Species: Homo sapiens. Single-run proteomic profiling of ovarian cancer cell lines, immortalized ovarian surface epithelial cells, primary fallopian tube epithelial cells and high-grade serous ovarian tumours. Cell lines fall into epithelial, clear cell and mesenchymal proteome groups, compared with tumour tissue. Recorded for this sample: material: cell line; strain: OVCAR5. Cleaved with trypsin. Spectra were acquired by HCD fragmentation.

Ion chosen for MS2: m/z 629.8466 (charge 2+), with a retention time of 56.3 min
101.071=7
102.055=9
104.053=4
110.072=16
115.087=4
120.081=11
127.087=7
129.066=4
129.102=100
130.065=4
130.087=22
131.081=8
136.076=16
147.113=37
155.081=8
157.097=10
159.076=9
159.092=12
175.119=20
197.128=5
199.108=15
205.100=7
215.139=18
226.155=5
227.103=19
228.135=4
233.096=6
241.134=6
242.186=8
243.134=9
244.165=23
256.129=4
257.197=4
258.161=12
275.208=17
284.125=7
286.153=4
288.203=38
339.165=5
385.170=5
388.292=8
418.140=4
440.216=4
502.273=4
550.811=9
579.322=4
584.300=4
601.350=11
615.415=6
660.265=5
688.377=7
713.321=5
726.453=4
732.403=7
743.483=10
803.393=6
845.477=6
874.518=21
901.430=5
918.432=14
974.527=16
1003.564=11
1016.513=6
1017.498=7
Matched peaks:
147.113 y1+ +K
275.208 y2+ +K
388.292 y3+ +L
615.415 y5+ +NI
743.483 y6+ +Q
874.518 y7+ +M
1003.564 y8+ +E
550.811 y9++ +P
579.322 y10++ +G
159.076 b2+ +TG
256.129 b3+ +P
385.170 b4+ +E
129.102 y1-H2O+
130.087 y1-NH3+
257.197 y2-H2O+
726.453 y6-NH3+
131.081 a2+
228.135 a3+
284.125 int. GPE
101.071 imm. Q
102.055 imm. E
104.053 imm. M
What it could be:
1. TGPEMQNILKK (secure)
Observed mass: 1257.679 Da | Stretches of unproven order: N7-I8